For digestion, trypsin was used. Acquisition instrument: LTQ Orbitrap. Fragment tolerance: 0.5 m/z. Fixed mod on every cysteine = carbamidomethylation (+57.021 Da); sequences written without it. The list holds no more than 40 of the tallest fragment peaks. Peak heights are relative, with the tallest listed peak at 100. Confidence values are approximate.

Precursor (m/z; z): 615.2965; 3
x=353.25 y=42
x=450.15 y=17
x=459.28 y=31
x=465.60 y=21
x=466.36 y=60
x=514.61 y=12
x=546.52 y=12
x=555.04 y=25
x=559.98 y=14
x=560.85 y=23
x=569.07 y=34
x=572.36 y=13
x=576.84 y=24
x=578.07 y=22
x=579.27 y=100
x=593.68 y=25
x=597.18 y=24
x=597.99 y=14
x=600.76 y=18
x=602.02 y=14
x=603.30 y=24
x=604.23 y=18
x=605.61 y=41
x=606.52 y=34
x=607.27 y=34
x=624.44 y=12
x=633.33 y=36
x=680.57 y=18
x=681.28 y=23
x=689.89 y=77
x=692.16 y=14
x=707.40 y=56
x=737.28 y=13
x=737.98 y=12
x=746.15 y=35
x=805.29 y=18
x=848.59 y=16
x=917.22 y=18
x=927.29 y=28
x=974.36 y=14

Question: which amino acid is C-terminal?
Residue: arginine (R).

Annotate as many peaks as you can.
353.25 [y3] | 466.36 [y4] | 579.27 [y5] | 707.40 [y6] | 927.29 [y8] | 576.84 [y10^2+] | 805.29 [y13^2+] | 692.16 [b5] | 917.22 [b7] | 459.28 [b7^2+] | 974.36 [b8] | 569.07 [b9^2+] | 633.33 [b10^2+] | 689.89 [b11^2+] | 746.15 [b12^2+] | 450.15 [b7-18^2+] | 737.28 [b12-18^2+]

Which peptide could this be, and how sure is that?
#1 FSCHCPQGYQLLATR[+6.0201] (prob. 0.99)

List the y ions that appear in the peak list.
y3, y4, y5, y6, y8, y10 and y13.

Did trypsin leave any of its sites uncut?
Missed cleavages: none.